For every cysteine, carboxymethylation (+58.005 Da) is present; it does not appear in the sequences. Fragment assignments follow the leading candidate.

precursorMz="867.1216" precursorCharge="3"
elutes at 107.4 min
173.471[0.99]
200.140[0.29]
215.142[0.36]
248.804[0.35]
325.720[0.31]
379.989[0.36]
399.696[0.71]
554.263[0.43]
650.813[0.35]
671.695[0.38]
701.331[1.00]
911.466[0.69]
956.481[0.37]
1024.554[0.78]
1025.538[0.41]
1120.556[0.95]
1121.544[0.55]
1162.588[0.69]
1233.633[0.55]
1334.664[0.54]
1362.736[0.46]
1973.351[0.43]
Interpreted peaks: 701.33 = b6, 1120.56 = y10, 1024.55 = b9, 399.70 = b7++, 911.47 = b8, 1233.63 = y11, 1334.66 = y12, 554.26 = b5, 215.14 = int TL
Candidate peptides:
* HTDSLFPILLQTLSDESDEVVLK (prob. 90%)
PTMs: none; Precursor error: +0.0 ppm; Explained intensity: 50%; Cleavages seen: 8 of 22; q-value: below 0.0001; Protein: Protein VAC14 homolog (Vac14, Q80WQ2); Species: Mus musculus; Precursor neutral mass: 2598.343 Da; Order not shown by the fragments: H1-L5, L10-Q11, S14-K23

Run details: The analysed material came from Mus musculus. Sample details: material: CD4+ T cells. The proteins underwent trypsin digestion. The peptides were measured on Orbitrap Fusion.